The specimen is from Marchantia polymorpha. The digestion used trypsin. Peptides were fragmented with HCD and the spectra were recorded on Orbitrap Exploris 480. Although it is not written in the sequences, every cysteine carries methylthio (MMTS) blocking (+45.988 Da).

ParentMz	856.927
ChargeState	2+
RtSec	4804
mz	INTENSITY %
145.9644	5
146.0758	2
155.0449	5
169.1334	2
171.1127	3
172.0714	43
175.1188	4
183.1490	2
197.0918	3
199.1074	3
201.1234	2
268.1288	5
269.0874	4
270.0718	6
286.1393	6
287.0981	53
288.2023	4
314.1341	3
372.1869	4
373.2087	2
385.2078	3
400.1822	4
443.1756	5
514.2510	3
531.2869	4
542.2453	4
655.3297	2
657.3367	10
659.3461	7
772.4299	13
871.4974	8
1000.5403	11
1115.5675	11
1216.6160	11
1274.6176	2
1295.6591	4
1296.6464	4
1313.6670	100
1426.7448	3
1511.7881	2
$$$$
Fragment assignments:
y1 +R	175.1188
y2 +I	288.2023
y4 +NE	531.2869
y5 +Q	659.3461
y6 +L	772.4299
y7 +V	871.4974
y8 +E	1000.5403
y9 +D	1115.5675
y10 +T	1216.6160
y11 +P	1313.6670
y11++	657.3367
y12 +I	1426.7448
b2 +NG	172.0714
b3 +D	287.0981
b4 +I	400.1822
y11-H2O	1295.6591
y11-NH3	1296.6464
b2-NH3	155.0449
b3-H2O	269.0874
b3-NH3	270.0718
a4	372.1869
internal-PT-CO	171.1127
internal-PT	199.1074
internal-GDI	286.1393
internal-PTD	314.1341
internal-PTDE	443.1756
internal-PTDEV	542.2453
internal-PTDEVL	655.3297
ID: NGDIPTDEVLQNEIR [high]
Mods: none
Calculated mass: 1711.8377 Da
Source protein: DEK-C domain-containing protein (AXG93_2958s1190, A0A176VFR9)
Position in protein: 621-635
Protein's organism: Marchantia polymorpha